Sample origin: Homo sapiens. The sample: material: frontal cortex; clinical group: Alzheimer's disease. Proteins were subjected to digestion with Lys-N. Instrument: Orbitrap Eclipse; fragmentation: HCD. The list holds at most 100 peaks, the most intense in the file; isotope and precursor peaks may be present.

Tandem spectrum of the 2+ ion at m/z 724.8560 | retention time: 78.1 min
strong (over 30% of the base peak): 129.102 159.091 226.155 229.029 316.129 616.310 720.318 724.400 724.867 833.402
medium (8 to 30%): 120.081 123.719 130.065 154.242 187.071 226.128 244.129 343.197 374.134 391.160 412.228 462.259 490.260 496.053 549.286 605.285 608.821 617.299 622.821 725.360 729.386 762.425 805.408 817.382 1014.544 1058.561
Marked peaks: 120.081 is imm F; 159.091 is imm W; 187.071 is y2-H2O; 226.155 is PK internal; 244.129 is b2; 316.129 is WE internal; 343.197 is b3; 391.160 is y3; 490.260 is b4; 605.285 is b5; 616.310 is y5; 622.821 is b10(2+); 720.318 is b6; 729.386 is y6; 805.408 is a7; 833.402 is b7; 1058.561 is b9
Sequence: KDVFDDIPKWEG (confidence 0.99)
Modifications: none; Theoretical neutral mass: 1447.6983 Da; Explained intensity: 53%; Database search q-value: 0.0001; Protein match: Microtubule-associated protein 2 (MAP2, P11137); Taxon: Homo sapiens; Residues whose order the peaks leave open: K1-D2, P8-K9, E11-G12